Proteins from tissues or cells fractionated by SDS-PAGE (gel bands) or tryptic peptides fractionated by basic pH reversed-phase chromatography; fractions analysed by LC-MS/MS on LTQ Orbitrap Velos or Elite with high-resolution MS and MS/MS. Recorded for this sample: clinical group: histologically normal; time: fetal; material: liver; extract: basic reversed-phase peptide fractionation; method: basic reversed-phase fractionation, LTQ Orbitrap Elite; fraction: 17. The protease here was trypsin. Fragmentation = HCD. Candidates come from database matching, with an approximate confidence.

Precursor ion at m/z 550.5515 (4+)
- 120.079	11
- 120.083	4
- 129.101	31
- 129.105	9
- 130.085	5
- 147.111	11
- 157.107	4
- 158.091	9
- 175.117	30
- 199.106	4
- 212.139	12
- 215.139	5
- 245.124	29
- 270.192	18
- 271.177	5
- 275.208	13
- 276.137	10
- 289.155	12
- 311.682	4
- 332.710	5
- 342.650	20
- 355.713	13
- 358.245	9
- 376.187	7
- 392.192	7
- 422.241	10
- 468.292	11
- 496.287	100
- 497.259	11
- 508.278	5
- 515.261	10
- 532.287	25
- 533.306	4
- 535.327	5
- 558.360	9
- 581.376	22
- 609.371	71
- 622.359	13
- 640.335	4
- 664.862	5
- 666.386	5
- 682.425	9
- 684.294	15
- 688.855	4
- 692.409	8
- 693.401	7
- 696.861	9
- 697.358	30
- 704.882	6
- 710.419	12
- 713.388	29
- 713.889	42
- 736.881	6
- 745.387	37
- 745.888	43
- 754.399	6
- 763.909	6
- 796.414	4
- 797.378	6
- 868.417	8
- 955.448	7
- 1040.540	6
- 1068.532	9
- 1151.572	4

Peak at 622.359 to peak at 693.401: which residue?
Subtraction gives 71.042, which matches the residue mass of alanine (A) (71.037).

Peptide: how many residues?
19 residues.

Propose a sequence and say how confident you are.
RLPELTPAERDDLASIM(ox)KK
Certainty: 0.99

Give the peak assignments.
ion	m/z
y1 +K	147.111
y2 +K	275.208
y3 +M(ox)	422.241
y4 +I	535.327
y5 +S	622.359
y5²⁺	311.682
y6 +A	693.401
y12²⁺	696.861
y13²⁺ +P	745.387
y13³⁺	497.259
b2 +RL	270.192
b4 +PE	496.287
b5 +L	609.371
b6 +T	710.419
b6²⁺	355.713
b12²⁺	697.358
y1-H2O	129.101
y1-NH3	130.085
y3-CH4SO	358.245
y5-CH4SO	558.360
y12-CH4SO²⁺	664.862
y13-CH4SO²⁺	713.388
b6-H2O	692.409
a4	468.292
a5	581.376
a6	682.425
internal TP	199.106
internal LT	215.139
internal M(ox)K	276.137
internal PAERDD	684.294
y13-CH4SO²⁺ isotope	713.889
y13²⁺ isotope	745.888

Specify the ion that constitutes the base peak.
The signal at m/z 496.287 corresponds to b4, namely the first 4 residues (RLPE), charge 1+.

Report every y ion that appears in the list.
y1, y2, y3, y4, y5, y6, y12 and y13.

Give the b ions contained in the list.
b2, b4, b5, b6 and b12.